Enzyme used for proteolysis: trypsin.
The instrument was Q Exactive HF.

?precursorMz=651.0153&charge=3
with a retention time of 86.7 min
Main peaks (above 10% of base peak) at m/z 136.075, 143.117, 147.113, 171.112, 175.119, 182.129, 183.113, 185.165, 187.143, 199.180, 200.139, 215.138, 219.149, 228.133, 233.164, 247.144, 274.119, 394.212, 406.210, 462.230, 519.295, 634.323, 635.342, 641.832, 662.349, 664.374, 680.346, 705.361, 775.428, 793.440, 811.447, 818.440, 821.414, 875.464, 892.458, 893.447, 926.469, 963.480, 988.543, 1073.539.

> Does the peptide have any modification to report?
Yes, as follows: carbamidomethylation on C17.

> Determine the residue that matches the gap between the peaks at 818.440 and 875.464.
The distance between the peaks is 57.024, which fits the residue mass of glycine (G), 57.021.

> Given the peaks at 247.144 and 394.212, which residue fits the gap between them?
For a gap of 147.068, the match is phenylalanine (F), with residue mass 147.068.

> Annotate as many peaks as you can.
| m/z | ion |
|---|---|
| 147.113 | y1 +K |
| 406.210 | y3 +C(cam)V |
| 519.295 | y4 +L |
| 634.323 | y5 +D |
| 705.361 | y6 +A |
| 818.440 | y7 +I |
| 875.464 | y8 +G |
| 988.543 | y9 +I |
| 247.144 | b2 +FV |
| 394.212 | b3 +F |
| 821.414 | b8 |
| 892.458 | b9 +A |
| 963.480 | b10 +A |
| 219.149 | a2 |
| 143.117 | int. LG-CO |
| 171.112 | int. LG |
| 274.119 | int. LC(cam) |

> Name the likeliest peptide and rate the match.
  FVFLGAGEAAIGIADLC(cam)VK	confident